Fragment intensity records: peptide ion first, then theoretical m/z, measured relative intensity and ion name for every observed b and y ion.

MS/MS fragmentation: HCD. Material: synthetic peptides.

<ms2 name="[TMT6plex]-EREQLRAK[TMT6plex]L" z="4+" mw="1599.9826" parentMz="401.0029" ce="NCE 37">
<mass>132.102 258.161 322.682 347.872 358.753 359.213 386.711 414.933 415.295 443.253 479.324 489.360 521.304 543.845 556.822 560.397</mass>
<y>36 33 27 40 34 59 100 30 49 56 64 81 15 56 69 52</y>
<annotation>"y(1)+" "b(2)++" "b(3)++" "b(6)+++" "y(4)++" "b(1)+" "b(4)++" "y(8)+++" "y(5)++" "b(5)++" "y(6)++" "y(2)+" "b(6)++" "y(7)++" "b(7)++" "y(3)+"</annotation>
</ms2>

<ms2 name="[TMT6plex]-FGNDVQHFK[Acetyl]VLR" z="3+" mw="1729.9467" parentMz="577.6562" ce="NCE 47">
<mass>175.119 288.203 377.239 387.271 421.256 434.260 514.262 548.303 557.377 663.330 704.445 762.398 841.504 890.457 969.563</mass>
<y>29 7 17 8 2 15 1 26 16 100 25 9 9 7 2</y>
<annotation>"y(1)+" "y(2)+" "b(1)+" "y(3)+" "y(6)++" "b(2)+" "b(7)++" "b(3)+" "y(4)+" "b(4)+" "y(5)+" "b(5)+" "y(6)+" "b(6)+" "y(7)+"</annotation>
</ms2>

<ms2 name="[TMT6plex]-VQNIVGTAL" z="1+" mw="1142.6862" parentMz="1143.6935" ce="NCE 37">
<mass>203.139 329.239 457.297 571.340 684.424 783.493 840.514 941.562 1012.599</mass>
<y>1 44 45 100 41 15 10 4 1</y>
<annotation>"y(2)+" "b(1)+" "b(2)+" "b(3)+" "b(4)+" "b(5)+" "b(6)+" "b(7)+" "b(8)+"</annotation>
</ms2>

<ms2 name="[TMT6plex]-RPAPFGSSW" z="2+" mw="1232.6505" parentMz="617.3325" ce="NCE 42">
<mass>205.097 292.129 326.211 379.161 386.271 399.745 428.256 471.772 483.324 515.288 554.361 583.251 651.414 680.304 751.341 798.482 848.394 855.504 942.536 1029.568</mass>
<y>100 57 29 3 52 20 38 24 5 13 21 3 5 24 3 12 9 24 11 4</y>
<annotation>"y(1)+" "y(2)+" "b(4)++" "y(3)+" "b(1)+" "b(5)++" "b(6)++" "b(7)++" "b(2)+" "b(8)++" "b(3)+" "y(5)+" "b(4)+" "y(6)+" "y(7)+" "b(5)+" "y(8)+" "b(6)+" "b(7)+" "b(8)+"</annotation>
</ms2>

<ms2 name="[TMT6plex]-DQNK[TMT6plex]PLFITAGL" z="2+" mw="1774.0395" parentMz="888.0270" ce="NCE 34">
<mass>132.102 189.123 260.160 345.197 361.208 577.850 587.299 651.385 707.927 758.450 793.969 822.480 831.497 944.557 1154.693 1301.762 1414.846 1430.857</mass>
<y>2 4 2 14 2 41 5 100 53 39 18 14 6 7 3 4 2 1</y>
<annotation>"y(1)+" "y(2)+" "y(3)+" "b(1)+" "y(4)+" "b(6)++" "b(3)+" "b(7)++" "b(8)++" "b(9)++" "b(10)++" "b(11)++" "y(8)+" "b(4)+" "b(6)+" "b(7)+" "b(8)+" "y(11)+"</annotation>
</ms2>

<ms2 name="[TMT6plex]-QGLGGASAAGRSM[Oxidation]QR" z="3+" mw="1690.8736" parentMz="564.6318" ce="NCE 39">
<mass>175.119 358.229 415.250 528.334 578.325 642.377 713.414 800.446</mass>
<y>100 67 33 33 33 100 67 33</y>
<annotation>"y(1)+" "b(1)+" "b(2)+" "b(3)+" "b(11)++" "b(5)+" "b(6)+" "b(7)+"</annotation>
</ms2>

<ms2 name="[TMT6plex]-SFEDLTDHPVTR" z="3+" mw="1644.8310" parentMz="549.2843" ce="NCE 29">
<mass>175.119 236.648 276.167 305.177 362.690 413.214 464.271 469.756 472.288 527.270 587.783 593.313 609.347 708.340 724.374 736.367 821.424 825.421 922.472 1037.499</mass>
<y>10 3 3 32 8 11 3 27 100 3 26 10 22 69 14 3 18 10 7 45</y>
<annotation>"y(1)+" "y(4)++" "y(2)+" "y(5)++" "y(6)++" "y(7)++" "b(2)+" "y(8)++" "y(4)+" "y(9)++" "b(8)++" "b(3)+" "y(5)+" "b(4)+" "y(6)+" "b(11)++" "b(5)+" "y(7)+" "b(6)+" "b(7)+"</annotation>
</ms2>

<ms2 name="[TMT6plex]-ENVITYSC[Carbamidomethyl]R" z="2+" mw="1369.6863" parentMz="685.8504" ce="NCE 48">
<mass>175.119 293.126 335.150 359.213 422.182 473.256 572.324 585.245 685.408 686.293 786.456 799.377 898.445 1012.488</mass>
<y>53 2 12 47 8 100 75 6 23 5 9 3 3 3</y>
<annotation>"y(1)+" "y(4)++" "y(2)+" "b(1)+" "y(3)+" "b(2)+" "b(3)+" "y(4)+" "b(4)+" "y(5)+" "b(5)+" "y(6)+" "y(7)+" "y(8)+"</annotation>
</ms2>

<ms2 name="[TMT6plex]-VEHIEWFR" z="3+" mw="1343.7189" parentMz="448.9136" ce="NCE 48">
<mass>175.119 298.174 322.187 329.239 458.281 508.267 595.340 637.309 750.393</mass>
<y>37 6 10 67 100 13 13 11 5</y>
<annotation>"y(1)+" "b(3)++" "y(2)+" "b(1)+" "b(2)+" "y(3)+" "b(3)+" "y(4)+" "y(5)+"</annotation>
</ms2>

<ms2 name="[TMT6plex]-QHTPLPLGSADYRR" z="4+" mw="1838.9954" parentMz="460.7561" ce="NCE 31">
<mass>175.119 247.645 248.147 298.671 345.517 347.198 358.229 403.740 412.704 415.563 452.266 469.246 494.283 495.288 517.773 574.315 596.335 622.841 673.365 673.867 824.401 937.485 1034.538</mass>
<y>10 36 26 21 6 3 12 5 9 1 1 10 7 21 100 10 12 35 2 2 3 1 3</y>
<annotation>"y(1)+" "y(3)++" "b(2)++" "b(3)++" "y(9)+++" "b(4)++" "b(1)+" "b(5)++" "y(7)++" "y(11)+++" "b(6)++" "y(8)++" "y(3)+" "b(2)+" "y(9)++" "y(10)++" "b(3)+" "y(11)++" "y(12)++" "b(11)++" "y(7)+" "y(8)+" "y(9)+"</annotation>
</ms2>

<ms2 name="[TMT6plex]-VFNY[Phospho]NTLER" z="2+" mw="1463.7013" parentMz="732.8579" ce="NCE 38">
<mass>175.119 304.162 329.239 417.246 476.307 518.293 590.350 632.336 833.380 875.366 947.423 989.409 1048.470 1136.477 1161.554 1290.597</mass>
<y>100 18 74 12 24 9 28 10 14 10 25 13 15 45 6 25</y>
<annotation>"y(1)+" "y(2)+" "b(1)+" "y(3)+" "b(2)+" "y(4)+" "b(3)+" "y(5)+" "b(4)+" "y(6)+" "b(5)+" "y(7)+" "b(6)+" "y(8)+" "b(7)+" "b(8)+"</annotation>
</ms2>